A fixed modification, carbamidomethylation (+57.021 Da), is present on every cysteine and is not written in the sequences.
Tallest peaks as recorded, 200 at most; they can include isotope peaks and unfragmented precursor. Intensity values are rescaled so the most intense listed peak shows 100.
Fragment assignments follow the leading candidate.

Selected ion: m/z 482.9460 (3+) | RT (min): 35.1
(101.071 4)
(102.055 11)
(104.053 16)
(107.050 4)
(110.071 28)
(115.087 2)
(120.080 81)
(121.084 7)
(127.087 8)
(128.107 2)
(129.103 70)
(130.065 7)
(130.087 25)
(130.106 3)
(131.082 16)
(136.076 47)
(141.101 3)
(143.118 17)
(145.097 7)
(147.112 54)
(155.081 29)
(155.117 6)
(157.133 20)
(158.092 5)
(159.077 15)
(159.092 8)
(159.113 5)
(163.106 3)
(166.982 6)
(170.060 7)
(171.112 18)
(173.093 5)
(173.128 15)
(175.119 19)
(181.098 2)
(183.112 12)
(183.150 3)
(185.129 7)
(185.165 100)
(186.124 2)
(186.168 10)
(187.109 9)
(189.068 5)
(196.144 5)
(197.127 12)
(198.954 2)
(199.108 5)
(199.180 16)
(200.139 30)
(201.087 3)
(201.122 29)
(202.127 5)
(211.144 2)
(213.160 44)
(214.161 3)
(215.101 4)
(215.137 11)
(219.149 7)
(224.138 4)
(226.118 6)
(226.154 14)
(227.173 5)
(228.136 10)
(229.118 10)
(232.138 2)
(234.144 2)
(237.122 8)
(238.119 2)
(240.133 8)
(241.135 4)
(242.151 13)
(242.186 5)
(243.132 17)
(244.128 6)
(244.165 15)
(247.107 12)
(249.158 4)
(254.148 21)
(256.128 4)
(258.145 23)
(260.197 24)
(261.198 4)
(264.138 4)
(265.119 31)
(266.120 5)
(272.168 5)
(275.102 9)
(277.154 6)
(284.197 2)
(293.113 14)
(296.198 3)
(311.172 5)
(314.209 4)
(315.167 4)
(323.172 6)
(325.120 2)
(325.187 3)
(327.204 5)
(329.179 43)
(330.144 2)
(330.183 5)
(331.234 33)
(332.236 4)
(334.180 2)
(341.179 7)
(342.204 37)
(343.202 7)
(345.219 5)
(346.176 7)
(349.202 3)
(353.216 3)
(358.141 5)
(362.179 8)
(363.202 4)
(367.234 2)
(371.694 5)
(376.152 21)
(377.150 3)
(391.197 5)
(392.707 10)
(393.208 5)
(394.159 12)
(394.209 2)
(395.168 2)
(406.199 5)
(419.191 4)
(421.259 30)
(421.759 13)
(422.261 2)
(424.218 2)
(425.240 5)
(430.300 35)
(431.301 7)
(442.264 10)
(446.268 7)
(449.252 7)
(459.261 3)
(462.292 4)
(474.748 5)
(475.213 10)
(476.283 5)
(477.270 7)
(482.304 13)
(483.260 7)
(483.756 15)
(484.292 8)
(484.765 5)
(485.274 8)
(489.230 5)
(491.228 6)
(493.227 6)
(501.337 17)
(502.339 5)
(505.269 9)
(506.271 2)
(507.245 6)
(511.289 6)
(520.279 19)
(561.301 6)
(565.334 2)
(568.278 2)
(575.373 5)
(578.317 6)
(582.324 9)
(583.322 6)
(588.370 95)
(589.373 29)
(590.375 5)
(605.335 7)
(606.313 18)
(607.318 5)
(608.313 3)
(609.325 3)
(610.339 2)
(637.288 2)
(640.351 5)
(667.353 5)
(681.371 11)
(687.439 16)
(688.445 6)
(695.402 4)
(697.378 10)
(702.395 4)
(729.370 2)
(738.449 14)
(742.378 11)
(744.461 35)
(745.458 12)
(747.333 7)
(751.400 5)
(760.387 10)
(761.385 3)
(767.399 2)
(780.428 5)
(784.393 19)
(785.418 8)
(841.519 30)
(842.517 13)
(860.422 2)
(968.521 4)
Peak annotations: 147.112 = y1 +K, 260.197 = y2 +I, 331.234 = y3 +A, 430.300 = y4 +V, 501.337 = y5 +A, 588.370 = y6 +S, 687.439 = y7 +V, 744.461 = y8 +G, 841.519 = y9 +P, 421.259 = y9^2+, 213.160 = b2 +VI, 342.204 = b3 +E, 505.269 = b4 +Y, 606.313 = b5 +T, 760.387 = b7 +PG, 129.103 = y1-H2O, 130.087 = y1-NH3, 242.186 = y2-H2O, 609.325 = y12-NH3^2+, 742.378 = b7-H2O, 185.165 = a2, 314.209 = a3, 578.317 = a5, 477.270 = prec-NH3^3+, 226.118 = int. GVS-H2O, 238.119 = int. TPG-H2O, 240.133 = int. VSA-H2O, 242.151 = int. AVA, 244.128 = int. GVS, 254.148 = int. PGV, 256.128 = int. TPG, 258.145 = int. VSA, 284.197 = int. VAI, 315.167 = int. GVSA, 329.179 = int. SAVA, 376.152 = int. EYT-H2O, 394.159 = int. EYT, 406.199 = int. IEY, 419.191 = int. YTPG, 507.245 = int. IEYT, 511.289 = int. PGVSAV, 102.055 = Imm-E, 136.076 = Imm-Y, 130.106 = y1-H2O iso1, 186.168 = a2 iso1, 214.161 = b2 iso1, 261.198 = y2 iso1, 330.183 = int. SAVA iso1, 332.236 = y3 iso1, 421.759 = y9^2+ iso1, 422.261 = y9^2+ iso2, 431.301 = y4 iso1, 502.339 = y5 iso1, 506.271 = b4 iso1, 589.373 = y6 iso1, 590.375 = y6 iso2, 607.318 = b5 iso1, 688.445 = y7 iso1, 745.458 = y8 iso1, 761.385 = b7 iso1, 842.517 = y9 iso1
Call: VIEYTPGVSAVAIK (confidence 99%)
Formula: C67H111N15O20; Theoretical neutral mass: 1445.8130 Da; Precursor error: +2.2 ppm; Explained intensity: 49%; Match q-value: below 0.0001

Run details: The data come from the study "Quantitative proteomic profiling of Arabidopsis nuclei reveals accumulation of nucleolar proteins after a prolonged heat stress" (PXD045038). Taxon: Arabidopsis thaliana. Sample conditions: strain: Col-0; material: seedling nuclei; time: 15-day-old seedlings; medium: MS medium with 1% sucrose; extract: nuclear protein extract. Protein digestion was performed with trypsin. Measured on Q Exactive Plus.